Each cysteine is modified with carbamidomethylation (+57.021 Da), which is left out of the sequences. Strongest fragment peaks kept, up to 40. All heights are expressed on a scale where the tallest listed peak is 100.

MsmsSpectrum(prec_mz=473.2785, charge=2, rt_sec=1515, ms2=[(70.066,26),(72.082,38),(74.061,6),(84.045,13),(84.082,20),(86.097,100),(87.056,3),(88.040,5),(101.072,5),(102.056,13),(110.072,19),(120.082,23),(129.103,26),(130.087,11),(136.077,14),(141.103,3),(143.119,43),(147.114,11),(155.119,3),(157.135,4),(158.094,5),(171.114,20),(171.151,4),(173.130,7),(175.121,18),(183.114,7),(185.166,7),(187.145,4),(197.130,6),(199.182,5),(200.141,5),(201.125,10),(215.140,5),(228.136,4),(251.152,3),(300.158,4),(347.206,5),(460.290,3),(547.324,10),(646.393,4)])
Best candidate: GLEVSITAR, 99%
Formula: C40H72N12O14 | Error: +14.1 ppm | Bonds covered: 6 of 8 | Organism: Rattus norvegicus
Peak assignments: imm. V 72.082, imm. T 74.061, imm. E-H2O 84.045, imm. L/I 86.097, imm. E 102.056, a2 143.119, y1-NH3 158.094, b2 171.114, int. SI-CO 173.130, y1 175.121, int. SI-H2O 183.114, int. IT-CO 187.145, int. IT-H2O 197.130, int. SI 201.125, int. IT 215.140, b3 300.158, y3 347.206, y4 460.290, y5 547.324, y6 646.393

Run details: The study's record names Rattus norvegicus and Cavia porcellus. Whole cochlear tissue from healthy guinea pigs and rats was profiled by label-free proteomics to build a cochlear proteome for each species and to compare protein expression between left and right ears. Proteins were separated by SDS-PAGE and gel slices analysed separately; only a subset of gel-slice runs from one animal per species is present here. Whole cochlea protein extraction, SDS-PAGE separation (about 90 µg protein), in-gel trypsin digestion of gel slices; nanoLC (UltiMate 3000) on Q Exactive Orbitrap, data-dependent top-10 MS/MS, label-free. The sample: run type: fraction series; material: cochlea (whole tissue); health: healthy; extract: SDS-PAGE in-gel trypsin digest; fraction: gel slice 4. Enzyme: trypsin. Which instrument and fragmentation? Q Exactive and HCD.